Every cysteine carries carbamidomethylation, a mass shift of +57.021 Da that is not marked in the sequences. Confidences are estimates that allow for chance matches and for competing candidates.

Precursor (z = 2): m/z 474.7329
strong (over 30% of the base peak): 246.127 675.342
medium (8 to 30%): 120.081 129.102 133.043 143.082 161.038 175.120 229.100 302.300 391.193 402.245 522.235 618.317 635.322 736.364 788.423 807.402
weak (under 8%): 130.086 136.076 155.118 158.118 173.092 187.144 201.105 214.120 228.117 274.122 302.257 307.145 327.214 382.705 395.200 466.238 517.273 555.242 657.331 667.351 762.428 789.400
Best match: CIGTDLNR, near certain, 99%
PTMs: only the fixed ones; Share of listed intensity explained: 48%; Backbone bonds with an ion: 6 of 7; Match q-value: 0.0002; Residues whose order the peaks leave open: L6-N7
What each peak is:
y6 675.342
a2 246.127
y1 175.120
y3 402.245
a1 133.043
y5 618.317
y7 788.423
y6-H2O 657.331
y4 517.273
b2 274.122

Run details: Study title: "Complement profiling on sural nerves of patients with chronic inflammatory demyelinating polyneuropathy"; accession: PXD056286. Sample source (organism): Homo sapiens. The sample: material: sural nerve. Digestion enzyme: trypsin. MS/MS on Q Exactive HF, fragmentation by HCD.